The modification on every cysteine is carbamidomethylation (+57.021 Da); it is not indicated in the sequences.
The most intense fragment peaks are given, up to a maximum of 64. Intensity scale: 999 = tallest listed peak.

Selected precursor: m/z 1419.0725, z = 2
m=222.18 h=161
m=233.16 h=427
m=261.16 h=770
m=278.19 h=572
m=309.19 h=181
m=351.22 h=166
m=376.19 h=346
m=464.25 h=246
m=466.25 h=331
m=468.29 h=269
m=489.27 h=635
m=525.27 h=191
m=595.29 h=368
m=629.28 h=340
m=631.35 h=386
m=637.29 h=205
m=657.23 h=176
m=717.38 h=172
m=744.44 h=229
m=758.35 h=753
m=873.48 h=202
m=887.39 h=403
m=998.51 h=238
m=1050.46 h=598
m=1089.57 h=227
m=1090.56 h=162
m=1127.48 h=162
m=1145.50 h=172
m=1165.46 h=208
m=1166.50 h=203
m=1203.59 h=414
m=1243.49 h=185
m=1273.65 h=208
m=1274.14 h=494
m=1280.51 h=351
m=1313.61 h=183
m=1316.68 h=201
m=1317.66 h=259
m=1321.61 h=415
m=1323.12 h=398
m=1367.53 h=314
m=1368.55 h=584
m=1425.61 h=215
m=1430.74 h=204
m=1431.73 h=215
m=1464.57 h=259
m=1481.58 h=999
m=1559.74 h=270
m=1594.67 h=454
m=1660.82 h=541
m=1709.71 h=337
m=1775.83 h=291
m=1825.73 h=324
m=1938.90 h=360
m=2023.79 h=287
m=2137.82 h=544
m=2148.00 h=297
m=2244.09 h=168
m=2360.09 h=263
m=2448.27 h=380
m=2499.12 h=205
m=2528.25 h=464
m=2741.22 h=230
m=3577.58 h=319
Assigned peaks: y2 at 222.18, y3 at 351.22, y4 at 466.25, y5 at 595.29, y6 at 758.35, y7 at 887.39, y8 at 1050.46, y10 at 1280.51, y12 at 1481.58, y13 at 1594.67, y14 at 1709.71, b2 at 261.16, b4 at 489.27, b6 at 717.38, b10 at 1243.49, y12-17 at 1464.57, y18-98 at 2137.82, b10-98 at 1145.50, a2 at 233.16, FLD internal at 376.19
Putative IDs:
  IFLDLDT(ph)DDDLNSDDYEYEDEAK(+4) - near certain, 98%
Molecular formula: C118H166[2H]4N25O54P
Calculated monoisotopic mass: 2836.1314 Da
Error: -0.3 ppm
Bonds covered: 14 of 22
Protein: Ubiquitin carboxyl-terminal hydrolase 13 (USP13, Q92995)
Position in protein: 116-138
Residues the ladder does not order: I1-F2, L3-D4, L5-D6, T7-D9, N12-S13, A22-K23

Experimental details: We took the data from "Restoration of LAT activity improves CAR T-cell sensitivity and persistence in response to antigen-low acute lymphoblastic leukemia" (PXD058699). The sample originates from Homo sapiens. Peptides were generated by digestion with trypsin. The data come from Q Exactive HF-X. Fragments with a clear isotope pattern were recalculated as singly charged ions.